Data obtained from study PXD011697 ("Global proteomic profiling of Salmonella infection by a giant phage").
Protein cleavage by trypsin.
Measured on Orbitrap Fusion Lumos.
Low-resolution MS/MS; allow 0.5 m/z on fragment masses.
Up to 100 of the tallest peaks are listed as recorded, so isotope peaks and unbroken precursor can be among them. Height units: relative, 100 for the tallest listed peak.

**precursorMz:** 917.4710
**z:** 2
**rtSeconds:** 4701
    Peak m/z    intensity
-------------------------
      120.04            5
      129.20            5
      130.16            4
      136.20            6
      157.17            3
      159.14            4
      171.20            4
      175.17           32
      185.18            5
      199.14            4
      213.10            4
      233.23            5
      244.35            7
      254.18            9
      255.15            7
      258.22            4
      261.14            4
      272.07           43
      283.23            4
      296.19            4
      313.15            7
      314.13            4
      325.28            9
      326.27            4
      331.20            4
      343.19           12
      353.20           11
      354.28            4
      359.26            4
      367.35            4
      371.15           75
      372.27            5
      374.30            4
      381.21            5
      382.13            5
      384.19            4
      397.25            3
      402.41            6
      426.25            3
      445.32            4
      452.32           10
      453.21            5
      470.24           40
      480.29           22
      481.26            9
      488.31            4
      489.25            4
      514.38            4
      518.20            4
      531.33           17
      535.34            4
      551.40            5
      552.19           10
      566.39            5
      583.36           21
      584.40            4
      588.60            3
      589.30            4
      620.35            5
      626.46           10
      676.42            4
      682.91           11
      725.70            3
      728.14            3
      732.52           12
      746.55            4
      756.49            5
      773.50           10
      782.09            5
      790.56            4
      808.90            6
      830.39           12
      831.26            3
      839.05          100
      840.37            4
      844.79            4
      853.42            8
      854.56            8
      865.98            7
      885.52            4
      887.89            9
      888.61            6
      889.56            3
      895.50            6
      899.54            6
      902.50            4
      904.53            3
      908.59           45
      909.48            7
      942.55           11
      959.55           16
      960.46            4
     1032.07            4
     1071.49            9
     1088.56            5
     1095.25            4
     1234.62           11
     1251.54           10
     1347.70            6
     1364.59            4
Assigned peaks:
  175.17 y1 +R
  331.20 y2 +R
  531.33 y4 +SL
  773.50 y6 +LE
  902.50 y7 +E
  959.55 y8 +G
  480.29 y8²⁺
  1088.56 y9 +E
  1251.54 y10 +Y
  626.46 y10²⁺
  682.91 y11²⁺ +I
  732.52 y12²⁺ +V
  839.05 y14²⁺ +NV
  272.07 b2 +(+42.01)-DN
  371.15 b3 +V
  470.24 b4 +V
  583.36 b5 +I
  157.17 y1-H2O
  514.38 y4-NH3
  756.49 y6-NH3
  885.52 y7-NH3
  942.55 y8-NH3
  1071.49 y9-NH3
  1234.62 y10-NH3
  1347.70 y11-NH3
  254.18 b2-H2O
  353.20 b3-H2O
  452.32 b4-H2O
  566.39 b5-NH3
  343.19 a3
  908.59 precursor-H2O²⁺
  136.20 Imm-Y
  372.27 b3 iso1
  584.40 b5 iso1
  960.46 y8 iso1
Match: (+42.01)-DNVVIYEGELESLRR
Confidence: 85%
Mods: acetylation on the N-terminus | Molecular formula: C79H128N22O28 | Theoretical neutral mass: 1832.9268 Da